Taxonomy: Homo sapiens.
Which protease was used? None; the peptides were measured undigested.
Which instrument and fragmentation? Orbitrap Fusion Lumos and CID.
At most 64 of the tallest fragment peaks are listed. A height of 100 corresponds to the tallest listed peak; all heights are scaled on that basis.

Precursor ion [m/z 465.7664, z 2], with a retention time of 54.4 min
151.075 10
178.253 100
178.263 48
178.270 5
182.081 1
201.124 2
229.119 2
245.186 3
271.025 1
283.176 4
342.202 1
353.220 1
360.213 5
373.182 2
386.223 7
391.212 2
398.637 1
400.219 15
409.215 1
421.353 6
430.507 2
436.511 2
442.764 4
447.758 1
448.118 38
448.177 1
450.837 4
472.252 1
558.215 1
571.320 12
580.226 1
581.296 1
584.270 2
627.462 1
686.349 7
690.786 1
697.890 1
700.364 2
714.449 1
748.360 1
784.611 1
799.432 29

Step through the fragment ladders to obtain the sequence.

The precursor appears at m/z 465.7664 with charge 2+; its neutral mass is 929.518 Da.

y ladder as read from the C-terminus, with water plus a proton (19.018) as the base:
y2 245.186: +226.168 = maybe L/I + L/I
y3 360.213: +115.027 = D
y 714.449: +354.236 = a gap, left open
Last y -> MH+ (whole peptide): 216.08 = a gap that could be C + L/I, or D + T, or E + S

b series read N-terminus first; origin at a proton (1.007):
b 373.182: +372.175 = maybe W + W
b 472.252: +99.070 = V
b 571.320: +99.068 = V
b 686.349: +115.029 = D
b 799.432: +113.083 = L/I
Whole peptide (MH+, less water) minus the last b ion: 113.08 = L/I

Joining the ladders at b 373.182 and y 714.449: 156.10 = R

That gives [216.08 Da]RVVDLL; these steps do not settle the rest. L is written for L/I.

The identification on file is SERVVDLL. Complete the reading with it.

The gap of 216.08 is SE, calculated 216.075.
The peptide's calculated mass is 929.518 Da.

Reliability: 99%
Assignments:
y2 245.186
y3-H2O 342.202
y3 360.213
b3 373.182
b7-H2O^2 391.212
b7^2 400.219
b4 472.252
b5 571.320
b6 686.349
y6 714.449
b7 799.432